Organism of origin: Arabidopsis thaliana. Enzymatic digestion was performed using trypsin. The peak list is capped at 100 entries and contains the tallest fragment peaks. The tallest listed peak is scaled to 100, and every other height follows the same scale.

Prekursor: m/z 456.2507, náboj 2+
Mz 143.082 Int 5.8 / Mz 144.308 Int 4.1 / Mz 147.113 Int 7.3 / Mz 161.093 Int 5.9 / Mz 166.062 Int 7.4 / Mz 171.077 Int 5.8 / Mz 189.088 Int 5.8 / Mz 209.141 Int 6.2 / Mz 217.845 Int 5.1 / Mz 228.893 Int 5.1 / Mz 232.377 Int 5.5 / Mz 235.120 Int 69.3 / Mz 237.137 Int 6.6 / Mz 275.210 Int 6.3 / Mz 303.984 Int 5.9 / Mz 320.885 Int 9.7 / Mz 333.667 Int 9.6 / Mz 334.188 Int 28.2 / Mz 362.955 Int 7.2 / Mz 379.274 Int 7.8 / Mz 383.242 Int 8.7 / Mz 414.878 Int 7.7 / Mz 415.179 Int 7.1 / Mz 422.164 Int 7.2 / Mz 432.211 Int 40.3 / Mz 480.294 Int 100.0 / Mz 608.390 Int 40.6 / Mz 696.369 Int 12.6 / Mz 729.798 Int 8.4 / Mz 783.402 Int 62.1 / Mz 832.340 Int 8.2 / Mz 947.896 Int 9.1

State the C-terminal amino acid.
Residue: lysine (K).

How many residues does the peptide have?
Residue count: 8.

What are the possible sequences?
1. KSTDPHVK - 99%

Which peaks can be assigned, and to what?
ion	m/z
y1	147.113
y3	383.242
y4	480.294
y6	696.369
y7	783.402
b4	432.211
b6(2+)	333.667
b4-NH3	415.179
int(ST-CO)	161.093
int(ST-H2O)	171.077
int(ST)	189.088
int(HV-CO)	209.141
int(PH)	235.120
int(HV)	237.137
int(PHV)	334.188

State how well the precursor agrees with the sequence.
The theoretical value, m/z 456.2509, yields a relative error of -0.4 ppm.

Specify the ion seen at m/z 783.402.
The ion observed at m/z 783.402 is y7. It represents the last 7 residues (STDPHVK), charge 1+.